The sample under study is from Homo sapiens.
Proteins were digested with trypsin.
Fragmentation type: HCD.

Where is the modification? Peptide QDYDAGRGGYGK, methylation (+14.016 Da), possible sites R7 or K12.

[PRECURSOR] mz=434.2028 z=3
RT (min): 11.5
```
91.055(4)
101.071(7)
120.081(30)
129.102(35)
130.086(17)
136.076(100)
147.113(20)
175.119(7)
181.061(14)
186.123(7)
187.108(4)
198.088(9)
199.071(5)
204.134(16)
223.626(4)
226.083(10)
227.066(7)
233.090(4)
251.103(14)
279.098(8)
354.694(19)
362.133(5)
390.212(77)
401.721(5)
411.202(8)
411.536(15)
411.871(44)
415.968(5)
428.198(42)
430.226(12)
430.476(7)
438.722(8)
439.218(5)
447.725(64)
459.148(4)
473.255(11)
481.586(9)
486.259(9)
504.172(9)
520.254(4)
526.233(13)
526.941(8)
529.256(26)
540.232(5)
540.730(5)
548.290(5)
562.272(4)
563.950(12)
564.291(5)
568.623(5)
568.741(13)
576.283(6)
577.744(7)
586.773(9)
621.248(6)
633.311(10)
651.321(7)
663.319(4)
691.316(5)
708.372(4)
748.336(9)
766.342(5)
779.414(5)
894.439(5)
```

The modified site is R7, giving QDYDAGR[Methyl]GGYGK. Modification at R7 explains y1 at 147.113, y2 at 204.134 and b11(2+) at 577.744; modification at K12 does not.

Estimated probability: 0.99
Explained peaks:
a1: 101.071
y1-H2O: 129.102
y1-NH3: 130.086
immonium Y: 136.076
y1: 147.113
y2-H2O: 186.123
y2-NH3: 187.108
y2: 204.134
b2-H2O: 226.083
b2-NH3: 227.066
int. DY-CO: 251.103
int. DY: 279.098
y7(2+): 354.694
y8(2+): 390.212
prec-H2O(3+): 428.198
y9-H2O(2+): 438.722
y9(2+): 447.725
b4-H2O: 504.172
y10-H2O(2+): 520.254
y10(2+): 529.256
b10-H2O(2+): 540.232
b10-H2O(2+) M+1: 540.730
b11-H2O(2+): 568.741
b11(2+): 577.744
y11(2+): 586.773
y7: 708.372
y8: 779.414
y9: 894.439